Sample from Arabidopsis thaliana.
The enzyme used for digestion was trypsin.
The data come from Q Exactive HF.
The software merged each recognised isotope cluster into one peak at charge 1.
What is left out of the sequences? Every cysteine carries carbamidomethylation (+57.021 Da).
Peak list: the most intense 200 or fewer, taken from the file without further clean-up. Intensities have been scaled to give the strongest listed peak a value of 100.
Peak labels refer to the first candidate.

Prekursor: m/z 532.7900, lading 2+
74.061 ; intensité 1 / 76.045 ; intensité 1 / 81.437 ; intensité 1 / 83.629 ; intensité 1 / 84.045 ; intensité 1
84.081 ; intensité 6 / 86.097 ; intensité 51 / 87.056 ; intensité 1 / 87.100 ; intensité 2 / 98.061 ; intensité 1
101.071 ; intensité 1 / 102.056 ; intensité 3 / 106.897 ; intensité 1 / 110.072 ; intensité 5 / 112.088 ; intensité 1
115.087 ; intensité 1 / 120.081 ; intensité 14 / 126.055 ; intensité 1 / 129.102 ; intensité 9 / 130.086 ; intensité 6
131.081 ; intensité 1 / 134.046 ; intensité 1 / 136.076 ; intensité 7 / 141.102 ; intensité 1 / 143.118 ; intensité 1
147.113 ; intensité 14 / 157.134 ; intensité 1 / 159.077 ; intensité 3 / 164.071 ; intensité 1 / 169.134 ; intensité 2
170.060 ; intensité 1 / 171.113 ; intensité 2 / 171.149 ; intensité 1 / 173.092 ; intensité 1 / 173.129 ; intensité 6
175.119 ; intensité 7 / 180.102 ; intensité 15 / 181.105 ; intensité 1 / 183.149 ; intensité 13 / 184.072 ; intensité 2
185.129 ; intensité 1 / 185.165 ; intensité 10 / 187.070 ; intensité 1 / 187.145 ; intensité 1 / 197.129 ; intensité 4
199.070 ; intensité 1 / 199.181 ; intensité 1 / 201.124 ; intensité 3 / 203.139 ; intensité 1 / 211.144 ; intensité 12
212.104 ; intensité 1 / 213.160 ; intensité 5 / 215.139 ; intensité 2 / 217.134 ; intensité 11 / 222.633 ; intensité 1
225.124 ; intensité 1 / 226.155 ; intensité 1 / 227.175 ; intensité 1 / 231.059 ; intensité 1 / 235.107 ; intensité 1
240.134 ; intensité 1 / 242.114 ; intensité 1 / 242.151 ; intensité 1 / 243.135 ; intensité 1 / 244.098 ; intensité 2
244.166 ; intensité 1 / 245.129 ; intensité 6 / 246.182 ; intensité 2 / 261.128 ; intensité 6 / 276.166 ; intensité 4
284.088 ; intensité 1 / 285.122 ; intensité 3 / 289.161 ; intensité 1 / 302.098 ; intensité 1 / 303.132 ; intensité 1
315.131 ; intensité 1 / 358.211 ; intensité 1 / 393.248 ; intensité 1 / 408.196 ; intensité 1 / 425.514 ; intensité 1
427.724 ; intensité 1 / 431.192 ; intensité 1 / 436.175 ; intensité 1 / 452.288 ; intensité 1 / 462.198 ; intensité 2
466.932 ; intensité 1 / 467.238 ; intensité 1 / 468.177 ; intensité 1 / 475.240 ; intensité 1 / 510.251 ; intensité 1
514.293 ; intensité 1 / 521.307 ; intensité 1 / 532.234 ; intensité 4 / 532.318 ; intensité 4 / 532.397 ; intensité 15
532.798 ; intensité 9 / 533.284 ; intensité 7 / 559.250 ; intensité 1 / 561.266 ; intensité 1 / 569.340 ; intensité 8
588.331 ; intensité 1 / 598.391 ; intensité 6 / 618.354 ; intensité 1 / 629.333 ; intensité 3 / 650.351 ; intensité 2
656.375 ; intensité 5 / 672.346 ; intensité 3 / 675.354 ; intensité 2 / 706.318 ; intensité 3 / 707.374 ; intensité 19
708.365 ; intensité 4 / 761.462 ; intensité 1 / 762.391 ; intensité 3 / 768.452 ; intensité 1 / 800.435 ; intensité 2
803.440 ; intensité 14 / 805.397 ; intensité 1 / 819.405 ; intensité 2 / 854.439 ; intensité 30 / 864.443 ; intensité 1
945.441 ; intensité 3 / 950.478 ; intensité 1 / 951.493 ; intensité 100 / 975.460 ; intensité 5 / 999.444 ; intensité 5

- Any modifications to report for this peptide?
  Negative.

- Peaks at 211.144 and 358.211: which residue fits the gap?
  Gap of 147.067 observed, consistent with residue mass 147.068 for phenylalanine (F).

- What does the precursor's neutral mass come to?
  (m/z − 1.00728) × 2 = 1063.565 Da.

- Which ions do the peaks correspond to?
  y1 +K 147.11 | y2 +V 246.18 | y3 +F 393.25 | y4 +Q 521.31 | y5 +E 650.35 | y6 +G 707.37 | y7 +F 854.44 | y7(2+) 427.72 | y8 +P 951.49 | b2 +LP 211.14 | b3 +F 358.21 | b7 819.41 | y1-18 129.10 | y1-17 130.09 | a2 183.15 | GE-28 internal 159.08 | GE internal 187.07 | PF-28 internal 217.13 | PF internal 245.13 | GEQ internal 315.13 | PFGE internal 431.19 | FGEQ internal 462.20 | PFGEQ internal 559.25 | PFGEQF internal 706.32 | imm(E-18) 84.05 | imm(K-17) 84.08 | imm(L/I) 86.10 | imm(Q) 101.07 | imm(E) 102.06 | imm(F) 120.08 | imm(L/I)+i 87.10

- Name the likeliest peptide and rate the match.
  1) LPFGEQFVK (confidence 0.99)

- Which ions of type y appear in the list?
  y1, y2, y3, y4, y5, y6, y7 and y8.

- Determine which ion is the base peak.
  m/z 951.493 is assigned as y8, that is, the last 8 residues (PFGEQFVK), charge 1+.